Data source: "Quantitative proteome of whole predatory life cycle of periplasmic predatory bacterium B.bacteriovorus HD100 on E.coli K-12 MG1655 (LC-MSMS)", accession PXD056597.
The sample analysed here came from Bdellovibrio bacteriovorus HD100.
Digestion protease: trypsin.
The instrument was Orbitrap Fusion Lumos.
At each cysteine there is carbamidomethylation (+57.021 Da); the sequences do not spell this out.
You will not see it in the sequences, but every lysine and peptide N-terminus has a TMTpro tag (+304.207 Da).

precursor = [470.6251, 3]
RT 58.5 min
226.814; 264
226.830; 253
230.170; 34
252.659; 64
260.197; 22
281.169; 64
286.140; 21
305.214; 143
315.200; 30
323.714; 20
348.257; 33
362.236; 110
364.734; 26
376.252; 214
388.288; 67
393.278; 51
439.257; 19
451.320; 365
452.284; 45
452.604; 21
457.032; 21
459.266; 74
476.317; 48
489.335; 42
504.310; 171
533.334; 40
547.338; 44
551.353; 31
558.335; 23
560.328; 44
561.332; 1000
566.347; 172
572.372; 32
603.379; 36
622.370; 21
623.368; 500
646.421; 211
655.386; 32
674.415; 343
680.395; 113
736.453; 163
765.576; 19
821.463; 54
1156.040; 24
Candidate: AQGILGDK
Reliability: 99%
Close rivals: none
PTMs: only the fixed ones | Chemical formula: C50[13C]14H110N12[15N]4O18 | Calculated monoisotopic mass: 1408.8535 Da | Mass error: -0.0 ppm | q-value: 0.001 | Source protein: ABC-type organic solvent transporter, solute-binding periplasmic protein (Bd3120, Q6MIN3) | Order taken from the database: none
Assignments: int LGD = 286.140, intact tag = 305.214, a1 = 348.257, b1 = 376.252, y1 = 451.320, a2 = 476.317, b2 = 504.310, a3 = 533.334, b3 = 561.332, y2 = 566.347, y3 = 623.368, a4 = 646.421, b4 = 674.415, y4 = 736.453